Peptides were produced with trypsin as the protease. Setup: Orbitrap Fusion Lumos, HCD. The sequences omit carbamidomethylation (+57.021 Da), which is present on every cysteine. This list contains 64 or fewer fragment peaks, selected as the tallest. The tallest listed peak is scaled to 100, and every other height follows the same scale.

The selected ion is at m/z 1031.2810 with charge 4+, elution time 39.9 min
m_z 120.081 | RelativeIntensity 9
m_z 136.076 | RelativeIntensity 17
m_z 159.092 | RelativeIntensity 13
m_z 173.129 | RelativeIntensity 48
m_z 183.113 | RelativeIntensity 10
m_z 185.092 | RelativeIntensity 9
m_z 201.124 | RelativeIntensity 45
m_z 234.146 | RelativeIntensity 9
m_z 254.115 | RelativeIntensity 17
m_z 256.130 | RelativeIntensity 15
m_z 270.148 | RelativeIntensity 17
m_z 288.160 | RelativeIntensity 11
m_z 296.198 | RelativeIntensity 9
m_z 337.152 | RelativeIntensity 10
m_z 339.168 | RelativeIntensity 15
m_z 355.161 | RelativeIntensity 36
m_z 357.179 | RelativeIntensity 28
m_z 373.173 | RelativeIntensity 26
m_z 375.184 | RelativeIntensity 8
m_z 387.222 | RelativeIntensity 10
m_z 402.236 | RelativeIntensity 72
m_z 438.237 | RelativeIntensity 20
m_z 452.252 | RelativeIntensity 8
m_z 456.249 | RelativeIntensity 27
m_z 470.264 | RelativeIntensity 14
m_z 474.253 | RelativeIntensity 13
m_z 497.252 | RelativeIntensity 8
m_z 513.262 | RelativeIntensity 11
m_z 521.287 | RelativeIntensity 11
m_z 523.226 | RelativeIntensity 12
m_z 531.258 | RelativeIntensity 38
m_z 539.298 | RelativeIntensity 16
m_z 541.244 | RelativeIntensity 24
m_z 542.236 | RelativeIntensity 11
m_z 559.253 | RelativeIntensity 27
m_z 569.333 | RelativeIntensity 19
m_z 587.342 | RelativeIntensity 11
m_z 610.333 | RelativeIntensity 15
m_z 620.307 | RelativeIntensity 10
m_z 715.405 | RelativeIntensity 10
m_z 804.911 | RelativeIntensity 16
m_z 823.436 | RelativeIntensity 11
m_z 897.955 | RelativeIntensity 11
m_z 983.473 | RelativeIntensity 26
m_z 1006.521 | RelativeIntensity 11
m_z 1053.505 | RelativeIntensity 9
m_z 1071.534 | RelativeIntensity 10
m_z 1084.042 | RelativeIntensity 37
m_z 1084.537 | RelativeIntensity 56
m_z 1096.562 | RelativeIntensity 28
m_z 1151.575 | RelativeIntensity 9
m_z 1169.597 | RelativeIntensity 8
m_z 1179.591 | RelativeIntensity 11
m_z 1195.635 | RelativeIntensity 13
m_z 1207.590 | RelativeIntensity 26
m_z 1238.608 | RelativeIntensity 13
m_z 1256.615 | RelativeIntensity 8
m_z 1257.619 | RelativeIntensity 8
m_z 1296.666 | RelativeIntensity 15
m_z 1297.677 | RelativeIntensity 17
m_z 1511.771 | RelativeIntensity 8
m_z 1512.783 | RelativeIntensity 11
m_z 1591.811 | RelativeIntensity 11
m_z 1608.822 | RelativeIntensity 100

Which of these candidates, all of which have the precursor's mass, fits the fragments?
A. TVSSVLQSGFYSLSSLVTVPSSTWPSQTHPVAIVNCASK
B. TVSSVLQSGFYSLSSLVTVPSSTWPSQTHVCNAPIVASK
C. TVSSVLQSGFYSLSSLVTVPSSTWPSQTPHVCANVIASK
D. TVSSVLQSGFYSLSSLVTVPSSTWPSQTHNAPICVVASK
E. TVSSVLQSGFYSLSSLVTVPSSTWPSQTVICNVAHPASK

TVSSVLQSGFYSLSSLVTVPSSTWPSQTVICNVAHPASK, option E. b and y ions that find a matching peak: 17 for A, 17 for B, 17 for C, 17 for D and 24 for E.

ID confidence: 99%
Matched peaks: y2+ +SK at 234.146, y4+ +PA at 402.236, y5+ +H at 539.298, y5++ at 270.148, y6+ +A at 610.333, y8+ +NV at 823.436, y9+ +C at 983.473, y10+ +I at 1096.562, y11+ +V at 1195.635, y12+ +T at 1296.666, y14+ +SQ at 1511.771, y15+ +P at 1608.822, y15++ at 804.911, y16++ +W at 897.955, y20++ at 1084.042, b2+ +TV at 201.124, b3+ +S at 288.160, b4+ +S at 375.184, b5+ +V at 474.253, b6+ +L at 587.342, b7+ +Q at 715.405, b10+ +SGF at 1006.521, b11+ +Y at 1169.597, b12+ +S at 1256.615, y5-H2O+ at 521.287, y15-NH3+ at 1591.811, b2-H2O+ at 183.113, b4-H2O+ at 357.179, b5-H2O+ at 456.249, b6-H2O+ at 569.333, b11-H2O+ at 1151.575, b12-H2O+ at 1238.608, a2+ at 173.129, internal-PS at 185.092, internal-PAS at 256.130, internal-PSST at 373.173, internal-SSVL at 387.222, internal-PSSTW at 559.253, immonium F at 120.081, immonium Y at 136.076, immonium W at 159.092, y20++ isotope at 1084.537, b12+ isotope at 1257.619, y12+ isotope at 1297.677, y14+ isotope at 1512.783